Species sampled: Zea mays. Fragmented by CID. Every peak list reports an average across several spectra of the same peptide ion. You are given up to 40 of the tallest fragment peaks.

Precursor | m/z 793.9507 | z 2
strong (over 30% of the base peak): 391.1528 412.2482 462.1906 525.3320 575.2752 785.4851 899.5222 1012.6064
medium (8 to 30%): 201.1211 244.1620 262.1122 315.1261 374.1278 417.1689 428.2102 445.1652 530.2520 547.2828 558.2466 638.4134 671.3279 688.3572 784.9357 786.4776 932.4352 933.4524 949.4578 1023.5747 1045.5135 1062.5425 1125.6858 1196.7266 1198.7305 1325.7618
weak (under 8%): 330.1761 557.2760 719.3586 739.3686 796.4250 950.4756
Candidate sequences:
* FNEAILNFLLPAPK | 98%
Mods: none
Elemental formula: C77H119N17O19
Matched intensity: 90%
Bonds covered: 10 of 13
Order not shown by the fragments: F1-N2, P11-A12, P13-K14
Fragment assignments: 244.16 [y2]; 262.11 [b2]; 315.13 [internal NEA]; 374.13 [b3-NH3]; 391.15 [b3]; 412.25 [y4]; 428.21 [internal NEAI]; 445.17 [b4-NH3]; 462.19 [b4]; 525.33 [y5]; 547.28 [a5]; 558.25 [b5-NH3]; 575.28 [b5]; 638.41 [y6]; 671.33 [b6-NH3]; 688.36 [b6]; 784.94 [parent-H2O^2]; 785.49 [y7]; 786.48 [y7 isotope]; 899.52 [y8]; 932.44 [b8-NH3]; 933.45 [b8-NH3 isotope]; 949.46 [b8]; 950.48 [b8 isotope]; 1012.61 [y9]; 1045.51 [b9-NH3]; 1062.54 [b9]; 1125.69 [y10]; 1196.73 [y11]; 1325.76 [y12]